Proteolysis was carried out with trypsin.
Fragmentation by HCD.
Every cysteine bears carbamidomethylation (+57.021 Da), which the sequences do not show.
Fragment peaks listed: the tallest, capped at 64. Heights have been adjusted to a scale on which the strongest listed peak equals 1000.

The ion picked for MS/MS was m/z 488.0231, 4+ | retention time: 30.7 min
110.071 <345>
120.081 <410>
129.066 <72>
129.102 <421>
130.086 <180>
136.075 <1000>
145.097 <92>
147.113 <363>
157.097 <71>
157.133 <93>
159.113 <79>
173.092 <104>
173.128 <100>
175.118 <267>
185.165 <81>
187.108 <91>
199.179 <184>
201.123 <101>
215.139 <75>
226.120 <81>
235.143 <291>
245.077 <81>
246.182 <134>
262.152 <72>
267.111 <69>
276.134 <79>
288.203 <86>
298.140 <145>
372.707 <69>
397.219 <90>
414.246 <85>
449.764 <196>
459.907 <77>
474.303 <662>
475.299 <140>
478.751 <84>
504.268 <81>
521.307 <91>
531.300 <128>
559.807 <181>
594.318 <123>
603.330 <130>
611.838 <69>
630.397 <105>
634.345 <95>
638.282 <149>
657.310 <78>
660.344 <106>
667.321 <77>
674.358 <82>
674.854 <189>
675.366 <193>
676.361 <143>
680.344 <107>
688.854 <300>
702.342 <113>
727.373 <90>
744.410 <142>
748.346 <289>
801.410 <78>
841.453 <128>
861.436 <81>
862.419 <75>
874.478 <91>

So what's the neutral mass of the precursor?
1948.063 Da, i.e. (m/z − 1.00728) × 4.

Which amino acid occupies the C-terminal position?
That is arginine (R).

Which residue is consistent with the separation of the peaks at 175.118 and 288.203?
For a gap of 113.085, the match is leucine or isoleucine (L/I), with residue mass 113.084.

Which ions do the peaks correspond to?
175.118 [y1]; 288.203 [y2]; 474.303 [y4]; 630.397 [y6]; 414.246 [b7^2]; 449.764 [b8^2]; 531.300 [b9^2]; 559.807 [b10^2]; 660.344 [b12^2]; 688.854 [b13^2]; 594.318 [b11-18^2]; 680.344 [b13-17^2]; 136.075 [imm Y]

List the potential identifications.
RRVTVNTAYGSNGVSVLR
ID confidence: 99%

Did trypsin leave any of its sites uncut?
2, located after R1 and R2.